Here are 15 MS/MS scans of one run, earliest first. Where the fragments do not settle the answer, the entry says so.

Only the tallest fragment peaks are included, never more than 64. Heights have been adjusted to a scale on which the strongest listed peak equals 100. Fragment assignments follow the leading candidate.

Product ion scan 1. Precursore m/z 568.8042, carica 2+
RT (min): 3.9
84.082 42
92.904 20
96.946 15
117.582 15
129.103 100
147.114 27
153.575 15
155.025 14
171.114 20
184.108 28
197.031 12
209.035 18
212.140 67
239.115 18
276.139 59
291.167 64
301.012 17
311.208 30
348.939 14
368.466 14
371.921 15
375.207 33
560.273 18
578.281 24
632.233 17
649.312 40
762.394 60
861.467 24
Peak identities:
y1 147.114
y3 291.167
y6 578.281
y7 649.312
y8 762.394
y9 861.467
b2 276.139
b3 375.207
y1-H2O 129.103
y6-H2O 560.273
b2-CH4SO 212.140
b3-CH4SO 311.208
immonium K-NH3 84.082
Hits:
- M[Oxidation]KVLAATDGSK	0.99
Modifications: oxidation on M1
Calculated monoisotopic mass: 1135.5907 Da
Protein: Putative Universal stress protein UspA (NITMOv2_3819, A0A0K2GH77)

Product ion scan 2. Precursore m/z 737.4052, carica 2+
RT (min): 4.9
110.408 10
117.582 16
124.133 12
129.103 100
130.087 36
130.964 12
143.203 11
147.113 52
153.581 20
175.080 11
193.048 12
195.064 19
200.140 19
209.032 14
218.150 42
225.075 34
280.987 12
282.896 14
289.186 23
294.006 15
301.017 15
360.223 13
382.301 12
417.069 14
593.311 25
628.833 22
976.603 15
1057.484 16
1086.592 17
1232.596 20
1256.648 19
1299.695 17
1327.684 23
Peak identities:
y1 147.113
y2 218.150
y3 289.186
y4 360.223
b11++ 593.311
b12 1256.648
b12++ 628.833
b13 1327.684
y1-H2O 129.103
y1-NH3 130.087
y2-H2O 200.140
a13 1299.695
Hits:
- KLETARQESAAAAK	0.90
Modifications: none
Calculated monoisotopic mass: 1472.7947 Da
Protein: OmpA-like domain-containing protein (NITMOv2_2507, A0A0K2GD97)

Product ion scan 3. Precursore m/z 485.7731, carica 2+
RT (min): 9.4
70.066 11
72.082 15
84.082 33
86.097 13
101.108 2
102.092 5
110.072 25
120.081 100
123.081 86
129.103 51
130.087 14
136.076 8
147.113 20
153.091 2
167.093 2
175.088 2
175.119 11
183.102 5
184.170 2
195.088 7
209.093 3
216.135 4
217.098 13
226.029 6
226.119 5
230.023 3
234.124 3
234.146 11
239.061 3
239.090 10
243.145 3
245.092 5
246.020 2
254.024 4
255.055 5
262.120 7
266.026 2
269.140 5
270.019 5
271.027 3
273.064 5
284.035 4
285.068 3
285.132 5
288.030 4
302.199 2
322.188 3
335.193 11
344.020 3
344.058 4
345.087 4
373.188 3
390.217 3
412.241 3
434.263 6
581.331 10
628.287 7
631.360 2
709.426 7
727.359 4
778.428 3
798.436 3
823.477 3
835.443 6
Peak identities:
y1 147.113
y2 234.146
y3 335.193
y4 434.263
y5 581.331
y6 709.426
y7 823.477
y7++ 412.241
b2 262.120
b3 390.217
y1-H2O 129.103
y1-NH3 130.087
y2-H2O 216.135
b2-NH3 245.092
b3-NH3 373.188
a2 234.124
immonium V 72.082
immonium K-NH3 84.082
immonium K 101.108
immonium F 120.081
Hits:
- FNKFVTSK	0.99
Modifications: none
Calculated monoisotopic mass: 969.5284 Da
Protein: 6,7-dimethyl-8-ribityllumazine synthase (ribE, A0A0K2G9T0)

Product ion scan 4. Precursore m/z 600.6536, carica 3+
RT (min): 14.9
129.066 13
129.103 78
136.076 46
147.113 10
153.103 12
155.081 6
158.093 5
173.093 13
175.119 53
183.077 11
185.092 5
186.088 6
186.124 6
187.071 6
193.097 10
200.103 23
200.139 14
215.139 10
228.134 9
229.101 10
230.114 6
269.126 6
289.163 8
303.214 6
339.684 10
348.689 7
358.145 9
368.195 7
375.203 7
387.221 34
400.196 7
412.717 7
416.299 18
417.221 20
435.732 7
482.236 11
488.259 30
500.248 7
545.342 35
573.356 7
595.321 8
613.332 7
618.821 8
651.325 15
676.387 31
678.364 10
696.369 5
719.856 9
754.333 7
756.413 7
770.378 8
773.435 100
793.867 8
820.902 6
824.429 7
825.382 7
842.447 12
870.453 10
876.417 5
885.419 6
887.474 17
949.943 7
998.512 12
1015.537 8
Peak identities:
y1 175.119
y2 303.214
y3 416.299
y4 545.342
y5 676.387
y6 773.435
y6++ 387.221
y7 887.474
y9 1015.537
b2 187.071
b5 500.248
b6 613.332
y1-NH3 158.093
y3-NH3++ 200.139
y6-NH3 756.413
y7-NH3 870.453
y7-NH3++ 435.732
y9-NH3 998.512
b4-H2O 368.195
b4-NH3++ 185.092
b5-H2O 482.236
b6-H2O 595.321
b7-H2O 696.369
b7-H2O++ 348.689
b9-H2O 824.429
b9-H2O++ 412.717
a3 230.114
internal GA 129.066
internal TA-H2O 155.081
internal TA 173.093
internal AN 186.088
internal AGA 200.103
internal IT 215.139
internal NI 228.134
internal PM 229.101
internal PME 358.145
Hits:
- EGAKNITAGANPMEIKR	0.99
Modifications: none
Calculated monoisotopic mass: 1798.9360 Da
Protein: Chaperonin GroEL (groEL, A0A0K2G9S5)

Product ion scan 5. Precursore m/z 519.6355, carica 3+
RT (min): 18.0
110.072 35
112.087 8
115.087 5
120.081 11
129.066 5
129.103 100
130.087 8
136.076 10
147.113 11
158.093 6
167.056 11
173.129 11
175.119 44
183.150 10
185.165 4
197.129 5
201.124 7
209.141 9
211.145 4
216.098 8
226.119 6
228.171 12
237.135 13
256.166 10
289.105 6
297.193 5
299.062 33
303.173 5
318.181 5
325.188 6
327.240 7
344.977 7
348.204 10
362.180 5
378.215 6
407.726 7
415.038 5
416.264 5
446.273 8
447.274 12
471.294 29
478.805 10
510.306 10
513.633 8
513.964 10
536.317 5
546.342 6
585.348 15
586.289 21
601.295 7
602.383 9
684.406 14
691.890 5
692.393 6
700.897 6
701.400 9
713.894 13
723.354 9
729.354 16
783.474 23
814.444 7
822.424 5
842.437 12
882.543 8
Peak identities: none made
Hits: no reliable match
Seems to contain ions of: VKVPIHVVGGVPAGVK, charge 3, m/z 519.33; its peaks: y1 147.113, b2 228.171, b3 327.240, y5 471.294, y8 684.406, y9 783.474, y10 882.543

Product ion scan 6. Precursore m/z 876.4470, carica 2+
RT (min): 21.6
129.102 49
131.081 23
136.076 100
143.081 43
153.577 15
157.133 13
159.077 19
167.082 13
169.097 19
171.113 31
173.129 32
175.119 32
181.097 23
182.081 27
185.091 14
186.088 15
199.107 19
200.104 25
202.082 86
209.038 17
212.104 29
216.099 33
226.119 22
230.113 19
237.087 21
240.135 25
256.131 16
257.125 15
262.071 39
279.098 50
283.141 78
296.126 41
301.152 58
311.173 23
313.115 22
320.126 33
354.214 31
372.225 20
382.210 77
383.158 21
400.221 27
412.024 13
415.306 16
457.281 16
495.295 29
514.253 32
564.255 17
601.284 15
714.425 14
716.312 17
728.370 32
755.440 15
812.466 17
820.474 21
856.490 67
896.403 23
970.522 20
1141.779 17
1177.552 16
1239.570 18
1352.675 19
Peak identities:
y1 182.081
y2 296.126
y3 383.158
y8 896.403
y12 1352.675
b2 143.081
b3 200.104
b4 301.152
b5 400.221
b8 755.440
b9 856.490
y2-NH3 279.098
b4-H2O 283.141
b5-H2O 382.210
b6-H2O 495.295
a5 372.225
internal GT-CO 131.081
internal GT 159.077
internal PS-H2O 167.082
internal TP-CO 171.113
internal TP-H2O 181.097
internal PS 185.091
internal TP 199.107
internal SN 202.082
internal AGT-H2O 212.104
internal AGT 230.113
internal LNKT 457.281
internal PSSLE 514.253
internal PSSLES 601.284
immonium Y 136.076
Hits:
- AAGTVLNKTPSSLESNY	0.99
Modifications: none
Calculated monoisotopic mass: 1750.8737 Da
Protein: HD/PDEase domain-containing protein (NITMOv2_3545, A0A0K2GH56)

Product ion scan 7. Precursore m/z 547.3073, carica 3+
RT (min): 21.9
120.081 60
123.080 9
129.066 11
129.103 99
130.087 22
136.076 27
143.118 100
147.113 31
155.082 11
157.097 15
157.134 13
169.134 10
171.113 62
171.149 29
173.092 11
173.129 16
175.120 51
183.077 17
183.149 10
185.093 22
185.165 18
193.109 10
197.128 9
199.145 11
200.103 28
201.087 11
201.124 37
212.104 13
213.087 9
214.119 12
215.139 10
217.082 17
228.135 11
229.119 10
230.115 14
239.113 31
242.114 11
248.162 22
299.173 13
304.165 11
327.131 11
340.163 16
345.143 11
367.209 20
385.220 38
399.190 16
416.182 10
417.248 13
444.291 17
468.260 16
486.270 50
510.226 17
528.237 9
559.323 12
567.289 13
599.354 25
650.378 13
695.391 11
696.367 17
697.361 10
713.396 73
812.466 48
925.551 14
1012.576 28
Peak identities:
y1 147.113
y2 248.162
y3 385.220
y4 486.270
y5 599.354
y6 713.396
y7 812.466
y8 925.551
y9 1012.576
b2 171.113
b3 299.173
y1-H2O 129.103
y1-NH3 130.087
y3-H2O 367.209
y4-H2O 468.260
y6-H2O 695.391
y6-NH3 696.367
b7-H2O 697.361
a2 143.118
internal LS-CO 173.129
internal IT-H2O 197.128
internal AQ 200.103
internal LS 201.124
internal QT-H2O 212.104
internal VN 214.119
internal IT 215.139
internal TD 217.082
internal NI 228.135
internal DL 229.119
internal QT 230.115
internal TH 239.113
internal QTD-H2O 327.131
internal THT 340.163
internal QTD 345.143
internal AQTD 416.182
Hits:
- VAQTDLSLVNITHTK	0.99
Modifications: none
Calculated monoisotopic mass: 1638.8941 Da
Protein: Putative thiol peroxidase (Modular protein) (NITMOv2_1093, A0A0K2G9J1)

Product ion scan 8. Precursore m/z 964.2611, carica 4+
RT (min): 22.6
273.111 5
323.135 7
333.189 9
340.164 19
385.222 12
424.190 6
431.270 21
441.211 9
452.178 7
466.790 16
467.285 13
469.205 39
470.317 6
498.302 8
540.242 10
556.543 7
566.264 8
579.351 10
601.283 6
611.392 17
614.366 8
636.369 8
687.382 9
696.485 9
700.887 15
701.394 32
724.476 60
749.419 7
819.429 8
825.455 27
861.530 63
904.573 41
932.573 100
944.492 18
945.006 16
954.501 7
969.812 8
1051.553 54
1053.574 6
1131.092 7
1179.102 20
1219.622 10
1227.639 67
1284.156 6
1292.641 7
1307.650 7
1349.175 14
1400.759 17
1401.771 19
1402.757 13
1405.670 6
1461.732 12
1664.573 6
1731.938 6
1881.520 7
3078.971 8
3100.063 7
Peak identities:
y3 333.189
y6 614.366
y9 825.455
y10 954.501
y11 1051.553
y13 1307.650
y18++ 944.492
y23++ 1179.102
y24++ 1227.639
y26++ 1349.175
y28++ 1461.732
b3 385.222
b4 498.302
b5 611.392
b6 724.476
b7 861.530
b7++ 431.270
b8 932.573
b8++ 466.790
b10++ 579.351
b11++ 636.369
b12 1400.759
b12++ 700.887
b13++ 749.419
b19-NH3++ 1053.574
a8 904.573
internal PQN 340.164
internal PQNE 469.205
b12 13C 1401.771
Hits:
- RVEILLHAPQNEPPASVDRPQQAQQPEGGPPAISAR	0.90
Modifications: none
Calculated monoisotopic mass: 3852.9983 Da
Protein: OmpA-like domain-containing protein (NITMOv2_0169, A0A0K2G6X2)

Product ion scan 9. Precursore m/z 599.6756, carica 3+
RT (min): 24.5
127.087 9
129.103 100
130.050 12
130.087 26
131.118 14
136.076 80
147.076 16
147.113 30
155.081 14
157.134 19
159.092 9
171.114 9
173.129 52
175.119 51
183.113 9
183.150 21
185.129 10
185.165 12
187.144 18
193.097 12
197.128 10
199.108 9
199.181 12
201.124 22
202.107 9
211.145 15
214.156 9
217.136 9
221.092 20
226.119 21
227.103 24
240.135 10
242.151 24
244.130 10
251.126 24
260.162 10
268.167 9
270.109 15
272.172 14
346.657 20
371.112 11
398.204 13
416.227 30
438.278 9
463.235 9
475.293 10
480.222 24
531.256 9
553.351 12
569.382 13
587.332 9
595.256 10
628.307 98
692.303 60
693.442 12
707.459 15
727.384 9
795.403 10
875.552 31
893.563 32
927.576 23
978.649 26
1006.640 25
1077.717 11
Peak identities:
y1 175.119
y4 480.222
y5 595.256
y6 692.303
y6++ 346.657
b7 707.459
b9 893.563
b10 1006.640
b11++ 553.351
y4-CH4SO 416.227
y5-CH4SO 531.256
y6-CH4SO 628.307
b9-H2O 875.552
b9-H2O++ 438.278
a2 199.181
a10 978.649
internal GVS-H2O 226.119
internal GVS 244.130
internal PGL 268.167
Hits:
- LIRPGLGVSLVPDSM[Oxidation]AR	0.90
Modifications: oxidation on M15
Calculated monoisotopic mass: 1795.9978 Da
Protein: Peptidase S1C, HtrA family (NITMOv2_0799, A0A0K2G8P6)

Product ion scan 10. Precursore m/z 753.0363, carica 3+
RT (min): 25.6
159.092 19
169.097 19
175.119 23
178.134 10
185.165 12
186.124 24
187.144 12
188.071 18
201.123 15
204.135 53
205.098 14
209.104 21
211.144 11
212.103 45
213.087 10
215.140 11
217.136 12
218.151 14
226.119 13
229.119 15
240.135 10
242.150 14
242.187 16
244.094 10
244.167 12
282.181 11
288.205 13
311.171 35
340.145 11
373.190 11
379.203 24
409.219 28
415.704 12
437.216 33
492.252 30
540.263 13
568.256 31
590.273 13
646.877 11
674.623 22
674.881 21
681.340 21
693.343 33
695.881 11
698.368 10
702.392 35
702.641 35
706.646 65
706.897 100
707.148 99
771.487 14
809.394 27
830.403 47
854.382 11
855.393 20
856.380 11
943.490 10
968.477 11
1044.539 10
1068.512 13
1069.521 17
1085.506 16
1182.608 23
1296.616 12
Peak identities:
y2 204.135
y7 693.343
y8 830.403
y8++ 415.704
y9 943.490
y10 1044.539
b2 229.119
b4 437.216
b5 568.256
b6 681.340
b7 809.394
b9 1085.506
y2-H2O 186.124
b11-H2O 1296.616
a2 201.123
a4 409.219
a5 540.263
internal AHM 340.145
internal MLQ 373.190
Hits:
- LDAHMLQFEQTIHSSESVGK	0.99
Modifications: none
Calculated monoisotopic mass: 2256.0845 Da
Protein: Stress-induced protein (NITMOv2_2080, A0A0K2GD28)

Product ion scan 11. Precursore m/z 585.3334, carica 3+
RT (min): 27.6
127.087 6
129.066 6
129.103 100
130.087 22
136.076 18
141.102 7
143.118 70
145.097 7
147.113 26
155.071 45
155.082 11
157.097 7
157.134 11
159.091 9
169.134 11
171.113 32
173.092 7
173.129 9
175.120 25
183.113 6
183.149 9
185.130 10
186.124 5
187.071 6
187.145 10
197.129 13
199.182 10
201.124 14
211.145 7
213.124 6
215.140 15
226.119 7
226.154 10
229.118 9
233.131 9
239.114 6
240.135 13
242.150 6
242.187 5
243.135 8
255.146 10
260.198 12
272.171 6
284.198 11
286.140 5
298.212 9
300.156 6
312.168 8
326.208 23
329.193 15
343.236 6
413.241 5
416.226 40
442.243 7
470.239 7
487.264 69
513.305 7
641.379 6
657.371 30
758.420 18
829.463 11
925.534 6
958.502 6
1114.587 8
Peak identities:
y1 175.120
y2 272.171
y3 329.193
y4 416.226
y5 487.264
y7 657.371
y8 758.420
y9 829.463
y10 958.502
y12 1114.587
b2 171.113
b3 284.198
b4 413.241
b9 925.534
y2-NH3 255.146
y3-NH3 312.168
y5-NH3 470.239
a2 143.118
internal AVA 242.150
internal GVE 286.140
internal VEA 300.156
Hits:
- GLLEKVGVEATAVASGPR	0.99
Modifications: none
Calculated monoisotopic mass: 1752.9734 Da
Protein: Putative Signal peptide peptidase SppA (NITMOv2_3323, A0A0K2GFI8)

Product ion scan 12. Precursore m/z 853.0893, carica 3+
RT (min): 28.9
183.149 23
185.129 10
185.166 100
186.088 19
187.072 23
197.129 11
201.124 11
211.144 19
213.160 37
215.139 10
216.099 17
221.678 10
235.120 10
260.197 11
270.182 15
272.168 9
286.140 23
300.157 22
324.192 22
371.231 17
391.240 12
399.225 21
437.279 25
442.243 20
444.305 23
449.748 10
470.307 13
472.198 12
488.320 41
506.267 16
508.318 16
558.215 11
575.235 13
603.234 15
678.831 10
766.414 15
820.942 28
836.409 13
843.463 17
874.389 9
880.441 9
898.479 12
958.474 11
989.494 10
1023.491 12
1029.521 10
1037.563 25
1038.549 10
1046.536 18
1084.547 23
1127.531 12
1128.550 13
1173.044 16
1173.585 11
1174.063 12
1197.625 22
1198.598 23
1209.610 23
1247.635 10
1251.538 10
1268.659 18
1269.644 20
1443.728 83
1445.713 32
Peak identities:
y4 488.320
y6 766.414
y9 1037.563
y11 1209.610
y13 1443.728
y18++ 1023.491
y21++ 1173.044
b2 213.160
b3 270.182
b4 399.225
y4-H2O 470.307
a2 185.166
a4 371.231
internal VGE 286.140
internal GEI 300.157
internal GNYH 472.198
Hits:
- IVGEIMGNYHPHGDSAIYDTLVR	0.90
Modifications: none
Calculated monoisotopic mass: 2556.2431 Da
Protein: DNA gyrase subunit A (gyrA, A0A0K2G694)
Looks chimeric with: VRADKNVNAGFNAATEEYVDMIK, charge 3, m/z 852.43; its peaks: y2 260.197, y3 391.240, b4 442.243, y4 506.267, y9 1127.531

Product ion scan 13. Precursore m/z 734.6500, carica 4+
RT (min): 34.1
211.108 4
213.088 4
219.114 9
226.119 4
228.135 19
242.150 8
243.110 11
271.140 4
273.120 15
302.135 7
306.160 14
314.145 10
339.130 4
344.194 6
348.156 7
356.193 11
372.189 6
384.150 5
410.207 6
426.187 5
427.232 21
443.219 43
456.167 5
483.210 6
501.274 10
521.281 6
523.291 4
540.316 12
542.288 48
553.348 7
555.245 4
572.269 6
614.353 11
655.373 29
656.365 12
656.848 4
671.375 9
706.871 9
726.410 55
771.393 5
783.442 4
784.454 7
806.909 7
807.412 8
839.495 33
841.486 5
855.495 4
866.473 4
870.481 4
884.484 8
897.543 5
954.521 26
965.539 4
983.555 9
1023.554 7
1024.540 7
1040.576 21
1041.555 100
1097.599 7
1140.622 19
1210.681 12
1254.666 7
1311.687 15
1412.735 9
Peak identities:
y2 306.160
y3 443.219
y4 542.288
y5 655.373
y6 726.410
y7 839.495
y8 954.521
y9 1041.555
y9++ 521.281
y10 1140.622
y11 1254.666
y12 1311.687
y13 1412.735
y13++ 706.871
y14++ 771.393
y15++ 806.909
b2 228.135
b3 356.193
b4 427.232
b5 540.316
b7 783.442
b8 884.484
b9 983.555
b10 1040.576
b12 1210.681
b2-NH3 211.108
b4-NH3 410.207
b5-NH3 523.291
b8-H2O 866.473
b9-H2O 965.539
b10-NH3 1023.554
internal GIA 242.150
internal NQ 243.110
internal GNV 271.140
internal TGN 273.120
internal AET 302.135
internal NQA 314.145
internal TGNV 372.189
y15++ 13C 807.412
Hits:
- INQALKDTVGIGIAETGNVSDIAIVHMR	0.99
Modifications: none
Calculated monoisotopic mass: 2934.5597 Da
Protein: TonB-dependent receptor (NITMOv2_1614, A0A0K2GAR6)

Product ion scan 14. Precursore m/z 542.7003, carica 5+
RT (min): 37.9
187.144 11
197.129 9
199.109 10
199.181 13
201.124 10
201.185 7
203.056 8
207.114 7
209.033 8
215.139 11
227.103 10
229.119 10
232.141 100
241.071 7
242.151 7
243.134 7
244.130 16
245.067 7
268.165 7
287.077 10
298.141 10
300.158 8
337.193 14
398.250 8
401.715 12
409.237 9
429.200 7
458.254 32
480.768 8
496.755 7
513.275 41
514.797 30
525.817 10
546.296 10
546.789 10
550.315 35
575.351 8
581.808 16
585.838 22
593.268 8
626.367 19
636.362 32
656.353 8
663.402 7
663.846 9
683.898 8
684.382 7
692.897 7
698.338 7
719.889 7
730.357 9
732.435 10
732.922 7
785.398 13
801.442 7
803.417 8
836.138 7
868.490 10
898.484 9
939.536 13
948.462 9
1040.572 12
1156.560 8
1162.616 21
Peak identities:
y2 232.141
y6++ 337.193
y7++ 401.715
y8++ 458.254
y9++ 514.797
y10++ 550.315
y11++ 585.838
y12++ 636.362
y13++ 692.897
b6 663.402
b9++ 480.768
b10++ 546.296
b11 1162.616
b11++ 581.808
b13++ 719.889
y4-H2O++ 243.134
y6-NH3 656.353
y7-NH3 785.398
y8-NH3 898.484
y13-H2O++ 683.898
y13-NH3++ 684.382
y15-NH3++ 801.442
internal LT-CO 187.144
internal LT-H2O 197.129
internal PE-CO 199.109
internal LT 215.139
internal PE 227.103
internal TAA 244.130
internal PEA 298.141
internal LEG 300.158
Hits:
- GLKLNHPEAMAYLTAAILEGIRDGR	0.99
Modifications: none
Calculated monoisotopic mass: 2708.4432 Da
Protein: Urease subunit gamma (ureA, A0A0K2G9N5)

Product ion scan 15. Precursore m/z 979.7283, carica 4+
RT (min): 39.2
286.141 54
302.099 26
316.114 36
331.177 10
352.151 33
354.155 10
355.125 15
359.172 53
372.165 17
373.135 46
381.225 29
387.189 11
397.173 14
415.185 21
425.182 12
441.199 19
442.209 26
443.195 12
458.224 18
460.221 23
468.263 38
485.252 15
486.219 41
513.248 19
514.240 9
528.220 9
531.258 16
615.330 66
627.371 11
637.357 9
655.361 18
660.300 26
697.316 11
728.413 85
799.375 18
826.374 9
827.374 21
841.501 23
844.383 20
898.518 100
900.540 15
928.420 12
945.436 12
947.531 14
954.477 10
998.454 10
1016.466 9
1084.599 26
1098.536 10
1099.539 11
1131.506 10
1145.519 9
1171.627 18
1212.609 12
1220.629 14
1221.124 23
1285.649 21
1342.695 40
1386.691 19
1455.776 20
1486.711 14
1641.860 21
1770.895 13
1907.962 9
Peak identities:
y3 381.225
y4 468.263
y5 615.330
y6 728.413
y7 841.501
y8 898.518
y9 1084.599
y10 1171.627
y12 1342.695
y13 1455.776
y14 1641.860
y15 1770.895
y16 1907.962
y16++ 954.477
y21++ 1220.629
b3 286.141
b4 415.185
b5 486.219
b7 697.316
b8 844.383
b9 945.436
b10 1016.466
b11 1145.519
b4-H2O 397.173
b8-H2O 826.374
b9-NH3 928.420
b10-H2O 998.454
a4 387.189
a5 458.224
internal GDE 302.099
internal DEA 316.114
internal FSH-H2O 354.155
internal PNF 359.172
internal FSH 372.165
internal GDEA 373.135
internal PNFT 460.221
internal LFSH 485.252
internal NFHE 528.220
internal PNFTA 531.258
internal PNFTAE 660.300
y21++ 13C 1221.124
Hits:
- LGDEAPNFTAETTEGTINFHEWLGNSWGILFSHPK	0.99
Modifications: none
Calculated monoisotopic mass: 3914.8540 Da
Protein: Peroxiredoxin (bcp3, A0A0K2GCR5)

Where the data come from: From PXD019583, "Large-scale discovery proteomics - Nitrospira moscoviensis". Sample from Nitrospira moscoviensis. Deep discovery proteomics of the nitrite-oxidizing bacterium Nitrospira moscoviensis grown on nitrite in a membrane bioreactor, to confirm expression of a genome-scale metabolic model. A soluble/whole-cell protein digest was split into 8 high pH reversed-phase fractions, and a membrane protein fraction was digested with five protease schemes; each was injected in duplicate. Sample details: strain: M-1; genome: NZ_CP011801.1; material: cells; medium: NOB mineral salts medium with nitrite; setting: membrane bioreactor, steady state; extract: membrane protein fraction (DDM solubilised). Cleaved with trypsin. Instrument for these spectra: Q Exactive.